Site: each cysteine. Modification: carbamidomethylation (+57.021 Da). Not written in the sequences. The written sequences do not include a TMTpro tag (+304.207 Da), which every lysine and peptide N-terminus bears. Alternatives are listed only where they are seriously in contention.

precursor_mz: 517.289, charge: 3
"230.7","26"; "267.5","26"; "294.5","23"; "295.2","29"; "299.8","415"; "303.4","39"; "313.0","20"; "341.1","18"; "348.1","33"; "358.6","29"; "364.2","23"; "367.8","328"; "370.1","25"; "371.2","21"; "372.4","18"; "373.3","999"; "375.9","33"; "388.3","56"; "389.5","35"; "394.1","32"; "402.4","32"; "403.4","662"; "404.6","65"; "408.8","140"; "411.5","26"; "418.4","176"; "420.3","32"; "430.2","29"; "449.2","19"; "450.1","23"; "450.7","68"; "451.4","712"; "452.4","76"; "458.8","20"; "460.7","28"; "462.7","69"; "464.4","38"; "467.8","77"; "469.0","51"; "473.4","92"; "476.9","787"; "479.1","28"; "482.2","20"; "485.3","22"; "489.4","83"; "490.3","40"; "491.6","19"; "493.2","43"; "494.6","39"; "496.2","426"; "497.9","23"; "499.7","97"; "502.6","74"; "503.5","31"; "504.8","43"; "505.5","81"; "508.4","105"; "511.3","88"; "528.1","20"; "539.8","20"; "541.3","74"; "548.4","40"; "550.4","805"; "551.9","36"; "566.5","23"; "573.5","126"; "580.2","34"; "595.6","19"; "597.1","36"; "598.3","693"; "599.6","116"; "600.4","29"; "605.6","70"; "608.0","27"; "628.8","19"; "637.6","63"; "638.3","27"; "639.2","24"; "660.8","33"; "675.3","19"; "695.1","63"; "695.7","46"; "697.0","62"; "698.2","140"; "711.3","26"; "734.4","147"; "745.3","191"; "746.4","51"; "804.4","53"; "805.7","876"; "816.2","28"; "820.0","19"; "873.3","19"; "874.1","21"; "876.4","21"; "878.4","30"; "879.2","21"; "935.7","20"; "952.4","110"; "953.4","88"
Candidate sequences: {"ATQEAFM[Oxidation]K": "99%"}
Modifications: oxidation on M7
Chemical formula: C56[13C]14H114N12[15N]4O20S
Calculated mass: 1548.8467 Da
Explained intensity: 57%
Bond coverage: 5 of 7
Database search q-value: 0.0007
Taxon: Mus musculus
Residues the ladder does not order: A1-Q3
Ions assigned: y1 = 451.4 | y2 = 598.3 | y2^2 = 299.8 | y3 = 745.3 | y3^2 = 373.3 | y4^2 = 408.8 | y5^2 = 473.4 | b4 = 734.4 | b4^2 = 367.8 | b5^2 = 403.4 | b6 = 952.4 | b6^2 = 476.9 | b7^2 = 550.4 | parent-H2O^3 = 511.3 | y1 isotope = 452.4 | y3 isotope = 746.4

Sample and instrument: The sample was sourced from Mus musculus. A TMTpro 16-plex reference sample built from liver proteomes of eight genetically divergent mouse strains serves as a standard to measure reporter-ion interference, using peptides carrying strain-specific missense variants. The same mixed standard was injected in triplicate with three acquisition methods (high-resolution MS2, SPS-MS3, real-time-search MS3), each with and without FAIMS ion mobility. Mouse liver proteins digested with trypsin, peptides labelled with TMTpro 16-plex, pooled 1:1 across channels, C18 SPE; Orbitrap Eclipse LC-MS with hrMS2, SPS-MS3 or RTS-MS3 acquisition, with or without FAIMS. Sample details: material: liver; mixed channels: liver from 8 mouse strains (129S1/SvImJ, A/J, C57BL/6J, CAST/EiJ, NOD/ShiLtJ, NZO/HlLtJ, PWK/PhJ, WSB/EiJ). enzyme=trypsin. The spectra come from Orbitrap Eclipse, and fragmentation was by CID. Low-resolution MS/MS; allow 0.5 m/z on fragment masses.